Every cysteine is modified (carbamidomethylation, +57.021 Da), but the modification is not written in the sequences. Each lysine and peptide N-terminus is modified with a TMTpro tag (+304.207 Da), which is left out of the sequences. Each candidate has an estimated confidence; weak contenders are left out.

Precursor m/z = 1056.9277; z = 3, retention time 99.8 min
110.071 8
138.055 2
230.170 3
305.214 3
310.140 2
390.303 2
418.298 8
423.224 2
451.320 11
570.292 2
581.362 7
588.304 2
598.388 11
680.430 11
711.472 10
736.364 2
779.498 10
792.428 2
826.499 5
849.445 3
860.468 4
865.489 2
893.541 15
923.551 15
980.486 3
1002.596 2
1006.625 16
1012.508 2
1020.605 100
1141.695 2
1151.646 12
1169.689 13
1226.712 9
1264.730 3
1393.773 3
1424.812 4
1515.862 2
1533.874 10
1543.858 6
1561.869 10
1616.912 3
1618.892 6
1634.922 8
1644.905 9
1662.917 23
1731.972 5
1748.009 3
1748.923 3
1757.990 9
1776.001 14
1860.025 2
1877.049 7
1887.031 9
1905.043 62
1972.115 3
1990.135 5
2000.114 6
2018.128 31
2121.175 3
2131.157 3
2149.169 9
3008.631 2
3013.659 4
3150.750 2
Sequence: LYVVNLYGPTHTLELMPPDIFK
Confidence: 99%
Formula: C138[13C]14H236N28[15N]4O38S; Error: +0.7 ppm; Precursor neutral mass: 3167.761 Da
Peak assignments:
110.071 8 imm(H)
138.055 2 ?
230.170 3 ?
305.214 3 intact tag
310.140 2 int PPD
390.303 2 a(1)+
418.298 8 b(1)+
423.224 2 int PPDI
451.320 11 y(1)+
570.292 2 int PPDIF
581.362 7 b(2)+
588.304 2 ?
598.388 11 y(2)+
680.430 11 b(3)+
711.472 10 y(3)+
736.364 2 ?
779.498 10 b(4)+
792.428 2 ?
826.499 5 y(4)+
849.445 3 ?
860.468 4 ?
865.489 2 ?
893.541 15 b(5)+
923.551 15 y(5)+
980.486 3 ?
1002.596 2 y(6)-H2O+
1006.625 16 b(6)+
1012.508 2 ?
1020.605 100 y(6)+
1141.695 2 a(7)+
1151.646 12 y(7)+
1169.689 13 b(7)+
1226.712 9 b(8)+
1264.730 3 y(8)+
1393.773 3 y(9)+
1424.812 4 b(10)+
1515.862 2 ?
1533.874 10 a(11)+
1543.858 6 b(11)-H2O+
1561.869 10 b(11)+
1616.912 3 ?
1618.892 6 ?
1634.922 8 a(12)+
1644.905 9 b(12)-H2O+
1662.917 23 b(12)+
1731.972 5 ?
1748.009 3 a(13)+
1748.923 3 ?
1757.990 9 b(13)-H2O+
1776.001 14 b(13)+
1860.025 2 ?
1877.049 7 a(14)+
1887.031 9 b(14)-H2O+
1905.043 62 b(14)+
1972.115 3 ?
1990.135 5 a(15)+
2000.114 6 ?
2018.128 31 b(15)+
2121.175 3 a(16)+
2131.157 3 b(16)-H2O+
2149.169 9 b(16)+
3008.631 2 ?
3013.659 4 ?
3150.750 2 ?

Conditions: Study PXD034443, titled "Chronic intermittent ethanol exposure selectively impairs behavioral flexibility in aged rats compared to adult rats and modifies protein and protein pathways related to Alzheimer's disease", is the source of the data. The sample comes from Rattus norvegicus. The enzyme used for digestion was trypsin. The peptides were measured on Q Exactive HF.